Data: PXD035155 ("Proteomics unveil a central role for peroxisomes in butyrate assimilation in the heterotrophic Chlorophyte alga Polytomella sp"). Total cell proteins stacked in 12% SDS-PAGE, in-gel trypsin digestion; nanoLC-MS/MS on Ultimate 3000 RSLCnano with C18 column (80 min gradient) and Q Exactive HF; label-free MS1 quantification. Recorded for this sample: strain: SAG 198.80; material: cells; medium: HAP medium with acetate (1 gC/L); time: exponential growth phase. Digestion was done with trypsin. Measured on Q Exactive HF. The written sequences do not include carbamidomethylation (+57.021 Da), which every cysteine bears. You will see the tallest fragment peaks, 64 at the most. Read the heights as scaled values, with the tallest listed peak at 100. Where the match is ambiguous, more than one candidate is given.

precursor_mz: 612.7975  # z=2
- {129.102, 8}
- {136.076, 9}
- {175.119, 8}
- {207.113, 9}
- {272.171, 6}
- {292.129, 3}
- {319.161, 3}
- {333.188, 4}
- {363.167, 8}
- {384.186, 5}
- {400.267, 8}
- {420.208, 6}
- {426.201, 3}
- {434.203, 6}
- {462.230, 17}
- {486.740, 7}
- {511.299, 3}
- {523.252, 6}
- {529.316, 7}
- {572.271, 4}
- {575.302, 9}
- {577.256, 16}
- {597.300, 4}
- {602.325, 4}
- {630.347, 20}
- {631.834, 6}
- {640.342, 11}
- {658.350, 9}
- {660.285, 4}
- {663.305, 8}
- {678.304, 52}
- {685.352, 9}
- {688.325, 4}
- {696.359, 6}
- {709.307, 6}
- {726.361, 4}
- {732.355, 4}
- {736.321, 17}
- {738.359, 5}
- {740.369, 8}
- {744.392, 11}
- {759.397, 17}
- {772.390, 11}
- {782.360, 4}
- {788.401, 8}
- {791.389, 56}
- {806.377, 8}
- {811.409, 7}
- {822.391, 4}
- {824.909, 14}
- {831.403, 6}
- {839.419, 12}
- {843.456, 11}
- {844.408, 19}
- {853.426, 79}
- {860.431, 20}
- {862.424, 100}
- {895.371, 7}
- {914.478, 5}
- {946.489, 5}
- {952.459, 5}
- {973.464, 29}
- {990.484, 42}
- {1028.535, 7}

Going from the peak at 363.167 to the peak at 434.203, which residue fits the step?
The peaks are 71.036 apart, matching alanine (A) with residue mass 71.037.

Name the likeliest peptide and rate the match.
AYQALTDEASR - confident, 99%

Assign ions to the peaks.
y8 862.42, y7 791.39, y6 678.30, y9 990.48, y9-NH3 973.46, y8-H2O 844.41, y4 462.23, y5 577.26, a2 207.11, Y immonium 136.08, y1 175.12, b3 363.17, y9-H2O++ 486.74, b4 434.20, y3 333.19, internal YQ 292.13

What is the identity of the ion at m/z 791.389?
The identity of the m/z 791.389 peak is y7: the last 7 residues (LTDEASR), charge 1+.

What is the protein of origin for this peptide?
J domain-containing protein (PPAR00522_LOCUS2560, A0A7S0YEK2, Polytomella parva), residues 159 to 169.

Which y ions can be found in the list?
y1, y3, y4, y5, y6, y7, y8 and y9.